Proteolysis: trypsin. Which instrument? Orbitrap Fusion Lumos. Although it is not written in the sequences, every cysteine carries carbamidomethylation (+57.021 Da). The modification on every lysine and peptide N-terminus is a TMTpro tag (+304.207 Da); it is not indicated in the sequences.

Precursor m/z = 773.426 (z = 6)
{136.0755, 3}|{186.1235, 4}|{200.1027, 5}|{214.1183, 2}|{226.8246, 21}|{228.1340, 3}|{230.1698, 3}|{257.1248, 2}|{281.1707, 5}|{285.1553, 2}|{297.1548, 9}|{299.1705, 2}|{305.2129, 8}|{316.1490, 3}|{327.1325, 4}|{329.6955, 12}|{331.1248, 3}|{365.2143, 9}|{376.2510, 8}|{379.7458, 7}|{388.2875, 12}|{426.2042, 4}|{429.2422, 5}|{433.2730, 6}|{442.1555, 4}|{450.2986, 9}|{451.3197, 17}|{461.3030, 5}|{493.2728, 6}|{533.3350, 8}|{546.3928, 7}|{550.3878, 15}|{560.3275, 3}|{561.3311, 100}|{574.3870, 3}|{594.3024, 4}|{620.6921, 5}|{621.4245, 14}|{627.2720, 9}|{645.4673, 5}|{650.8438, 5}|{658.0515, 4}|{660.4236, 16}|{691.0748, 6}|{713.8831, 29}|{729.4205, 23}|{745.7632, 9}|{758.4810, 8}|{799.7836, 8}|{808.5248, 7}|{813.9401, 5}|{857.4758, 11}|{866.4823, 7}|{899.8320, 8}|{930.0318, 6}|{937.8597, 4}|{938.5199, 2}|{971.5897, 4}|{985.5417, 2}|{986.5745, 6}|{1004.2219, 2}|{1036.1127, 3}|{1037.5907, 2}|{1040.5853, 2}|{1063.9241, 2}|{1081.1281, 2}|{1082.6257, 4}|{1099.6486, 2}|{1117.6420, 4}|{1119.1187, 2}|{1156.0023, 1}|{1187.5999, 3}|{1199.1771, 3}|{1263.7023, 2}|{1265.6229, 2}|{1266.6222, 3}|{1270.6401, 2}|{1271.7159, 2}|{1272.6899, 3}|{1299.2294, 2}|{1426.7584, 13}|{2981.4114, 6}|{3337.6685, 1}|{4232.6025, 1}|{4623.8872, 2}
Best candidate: AGQPAQQSDLINVAQLTAQYYVLKPEAGNAEHAVK
Assignment confidence: 0.99
Other contenders: nothing close
Modifications: only the fixed ones
Theoretical neutral mass: 4634.5278 Da
Intensity explained: 65%
Precursor neutral mass: 4634.512 Da
Order taken from the database: P4-A5, S8-D9, L10-L16, T17-Q19, P25-E31
Peak annotations: 136.0755 [imm Y] | 186.1235 [internal NV-CO] | 200.1027 [internal AQ] | 214.1183 [internal NV] | 228.1340 [internal IN] | 257.1248 [internal QQ] | 285.1553 [internal NVA] | 297.1548 [internal QPA] | 299.1705 [internal VAQ] | 305.2129 [intact tag] | 316.1490 [internal SDL] | 327.1325 [internal YY] | 331.1248 [internal QSD] | 376.2510 [b1] | 379.7458 [y4²⁺] | 426.2042 [internal YYV] | 433.2730 [b2] | 451.3197 [y1] | 533.3350 [a3] | 546.3928 [internal LK] | 550.3878 [y2] | 561.3311 [b3] | 621.4245 [y3] | 627.2720 [internal PAQQSD] | 658.0515 [y13³⁺] | 691.0748 [y14³⁺] | 713.8831 [y11²⁺] | 729.4205 [b5] | 758.4810 [y4] | 799.7836 [y16³⁺] | 808.5248 [internal YVLK] | 857.4758 [b6] | 899.8320 [y19³⁺] | 930.0318 [y12²⁺] | 985.5417 [b7] | 986.5745 [y13²⁺] | 1036.1127 [y14²⁺] | 1117.6420 [y15²⁺] | 1187.5999 [b9] | 1199.1771 [y16²⁺] | 1426.7584 [y11]